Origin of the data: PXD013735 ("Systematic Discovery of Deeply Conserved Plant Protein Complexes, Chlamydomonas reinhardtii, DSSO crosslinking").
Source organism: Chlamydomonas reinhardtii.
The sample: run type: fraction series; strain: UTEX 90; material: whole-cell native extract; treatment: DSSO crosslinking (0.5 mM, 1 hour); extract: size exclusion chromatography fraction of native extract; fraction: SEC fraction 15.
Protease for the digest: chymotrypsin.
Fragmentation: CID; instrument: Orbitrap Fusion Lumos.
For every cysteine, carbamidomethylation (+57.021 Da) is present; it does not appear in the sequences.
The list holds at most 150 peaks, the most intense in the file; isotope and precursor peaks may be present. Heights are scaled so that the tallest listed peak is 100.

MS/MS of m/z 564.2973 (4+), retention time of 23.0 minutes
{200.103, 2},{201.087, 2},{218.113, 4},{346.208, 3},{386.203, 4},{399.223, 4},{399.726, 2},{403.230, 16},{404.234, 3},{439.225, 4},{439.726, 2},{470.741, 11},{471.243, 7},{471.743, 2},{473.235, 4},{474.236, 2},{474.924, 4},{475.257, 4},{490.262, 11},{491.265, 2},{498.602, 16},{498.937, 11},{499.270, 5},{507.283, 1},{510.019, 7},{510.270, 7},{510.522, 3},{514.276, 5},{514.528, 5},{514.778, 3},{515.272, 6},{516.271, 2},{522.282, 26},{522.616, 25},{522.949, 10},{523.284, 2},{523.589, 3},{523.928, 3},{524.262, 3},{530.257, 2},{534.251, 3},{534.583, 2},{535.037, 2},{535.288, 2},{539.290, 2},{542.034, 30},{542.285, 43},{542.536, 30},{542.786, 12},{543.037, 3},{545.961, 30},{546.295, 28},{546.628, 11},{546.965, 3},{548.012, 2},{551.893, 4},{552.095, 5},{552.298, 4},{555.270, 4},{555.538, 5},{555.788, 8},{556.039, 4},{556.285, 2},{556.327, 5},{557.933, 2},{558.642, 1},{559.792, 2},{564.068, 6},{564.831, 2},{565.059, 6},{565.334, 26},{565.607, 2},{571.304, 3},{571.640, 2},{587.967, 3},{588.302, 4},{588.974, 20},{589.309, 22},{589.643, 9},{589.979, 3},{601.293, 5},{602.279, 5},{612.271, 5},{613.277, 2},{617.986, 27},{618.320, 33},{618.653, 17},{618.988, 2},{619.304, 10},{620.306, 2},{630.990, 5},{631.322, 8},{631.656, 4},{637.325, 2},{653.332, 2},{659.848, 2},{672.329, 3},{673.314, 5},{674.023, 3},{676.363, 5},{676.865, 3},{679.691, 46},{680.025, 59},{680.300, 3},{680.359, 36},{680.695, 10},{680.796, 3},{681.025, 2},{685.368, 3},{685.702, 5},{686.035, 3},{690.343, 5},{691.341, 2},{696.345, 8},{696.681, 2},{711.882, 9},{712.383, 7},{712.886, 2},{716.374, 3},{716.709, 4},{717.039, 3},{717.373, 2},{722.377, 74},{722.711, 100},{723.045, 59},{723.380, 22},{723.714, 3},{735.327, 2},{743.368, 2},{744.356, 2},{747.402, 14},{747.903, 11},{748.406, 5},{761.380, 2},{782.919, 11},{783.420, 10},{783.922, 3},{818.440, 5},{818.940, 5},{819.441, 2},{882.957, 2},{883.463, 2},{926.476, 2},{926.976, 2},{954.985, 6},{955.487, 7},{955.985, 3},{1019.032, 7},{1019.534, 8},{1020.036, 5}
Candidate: AALRQRQDAAAAGAAAAAESGKQA [high]
PTMs: none
Precursor mass error: +1.2 ppm
Cleavages seen: 10 of 23
From protein: tRNA (guanine-N(7)-)-methyltransferase non-catalytic subunit (CHLRE_08g374800v5, A0A2K3DHL4)
Neutral mass: 2253.160 Da
Order not fixed by the main ion series: A1-A14
Labelled peaks: 722.711 -> b23+++ isotope, 722.377 -> b23+++, 680.025 -> b22+++ isotope, 723.045 -> b23+++ 2nd isotope, 679.691 -> b22+++, 680.359 -> b22+++ 2nd isotope, 618.320 -> b20+++ isotope, 545.961 -> b18+++, 546.295 -> b18+++ isotope, 617.986 -> b20+++, 522.282 -> b17+++, 522.616 -> b17+++ isotope, 589.309 -> b19+++ isotope, 723.380 -> b23+++ 3rd isotope, 588.974 -> b19+++, 618.653 -> b20+++ 2nd isotope, 498.602 -> b16+++, 403.230 -> y4, 747.402 -> b16++, 490.262 -> y5, 782.919 -> b17++, 747.903 -> b16++ isotope, 546.628 -> b18+++ 2nd isotope, 498.937 -> b16+++ isotope, 783.420 -> b17++ isotope, 522.949 -> b17+++ 2nd isotope, 619.304 -> y6, 680.695 -> b22+++ 3rd isotope, 589.643 -> b19+++ 2nd isotope, 711.882 -> b15++, 1019.534 -> b22++ isotope, 955.487 -> b21++ isotope, 1019.032 -> b22++, 712.383 -> b15++ isotope, 954.985 -> b21++, 690.343 -> y7, 673.314 -> y7-NH3, 601.293 -> y6-H2O, 818.940 -> b18++ isotope, 748.406 -> b16++ 2nd isotope, 1020.036 -> b22++ 2nd isotope, 818.440 -> b18++, 499.270 -> b16+++ 2nd isotope, 602.279 -> y6-NH3, 676.363 -> b14++, 386.203 -> y4-NH3, 474.924 -> b15+++, 475.257 -> b15+++ isotope, 473.235 -> y5-NH3, 218.113 -> y2, 672.329 -> y7-H2O, 676.865 -> b14++ isotope, 783.922 -> b17++ 2nd isotope, 404.234 -> y4 isotope, 955.985 -> b21++ 2nd isotope, 589.979 -> b19+++ 3rd isotope, 346.208 -> y3, 546.965 -> b18+++ 3rd isotope, 743.368 -> y8-H2O, 620.306 -> y6 isotope, 744.356 -> y8-NH3, 761.380 -> y8, 200.103 -> y2-H2O, 491.265 -> y5 isotope, 618.988 -> b20+++ 3rd isotope, 882.957 -> b19++, 201.087 -> y2-NH3, 559.792 -> prec-H2O++++, 926.976 -> b20++ isotope, 691.341 -> y7 isotope, 712.886 -> b15++ 2nd isotope, 474.236 -> y5-NH3 isotope, 819.441 -> b18++ 2nd isotope, 523.284 -> b17+++ 3rd isotope, 883.463 -> b19++ isotope, 926.476 -> b20++